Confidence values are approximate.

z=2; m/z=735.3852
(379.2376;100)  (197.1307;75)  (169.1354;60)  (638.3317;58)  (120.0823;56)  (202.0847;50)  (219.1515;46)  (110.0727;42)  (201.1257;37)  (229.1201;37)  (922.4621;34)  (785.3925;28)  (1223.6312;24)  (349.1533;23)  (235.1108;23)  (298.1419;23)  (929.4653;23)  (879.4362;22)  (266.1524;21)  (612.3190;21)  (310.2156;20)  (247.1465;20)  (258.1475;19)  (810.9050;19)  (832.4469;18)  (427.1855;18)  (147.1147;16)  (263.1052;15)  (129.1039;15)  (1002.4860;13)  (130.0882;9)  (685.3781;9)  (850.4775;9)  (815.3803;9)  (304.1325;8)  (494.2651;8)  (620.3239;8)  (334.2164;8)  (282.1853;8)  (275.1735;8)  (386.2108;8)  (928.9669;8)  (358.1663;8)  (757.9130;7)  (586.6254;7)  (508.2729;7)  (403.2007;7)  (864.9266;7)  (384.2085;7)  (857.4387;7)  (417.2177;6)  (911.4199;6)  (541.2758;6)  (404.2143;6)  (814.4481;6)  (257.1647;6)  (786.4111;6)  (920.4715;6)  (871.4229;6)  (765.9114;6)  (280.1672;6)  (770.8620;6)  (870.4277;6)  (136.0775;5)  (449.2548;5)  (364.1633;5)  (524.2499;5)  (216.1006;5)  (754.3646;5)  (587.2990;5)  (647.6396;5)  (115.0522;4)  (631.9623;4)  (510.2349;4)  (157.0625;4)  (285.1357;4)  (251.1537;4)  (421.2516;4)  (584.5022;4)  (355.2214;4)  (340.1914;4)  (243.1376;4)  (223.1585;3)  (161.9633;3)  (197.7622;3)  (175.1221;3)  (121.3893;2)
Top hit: FVSTLHFPHEQK
Confidence: 99%
Chemical formula: C69H100N18O18
Calculated monoisotopic mass: 1468.7463 Da
Error: +6.5 ppm
Matched intensity: 36%
Bonds covered: 8 of 11
Source protein: Torsin-1B (TOR1B, O14657)
Residues: 139-150
Order taken from the database: F1-V2, S3-L5
Labelled peaks: 110.0727 is Imm-H | 120.0823 is Imm-F | 129.1039 is y1-H2O | 130.0882 is y1-NH3 | 147.1147 is y1 | 219.1515 is a2 | 247.1465 is b2 | 257.1647 is y2-H2O | 258.1475 is y2-NH3 | 275.1735 is y2 | 364.1633 is int. PHE | 386.2108 is y3-H2O | 404.2143 is y3 | 417.2177 is b4-H2O | 524.2499 is y4-NH3 | 541.2758 is y4 | 612.3190 is y10++ | 620.3239 is y5-H2O | 638.3317 is y5 | 685.3781 is b6 | 785.3925 is y6 | 832.4469 is b7 | 922.4621 is y7 | 1223.6312 is y10

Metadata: Sample origin: Homo sapiens. The fragmentation method was HCD.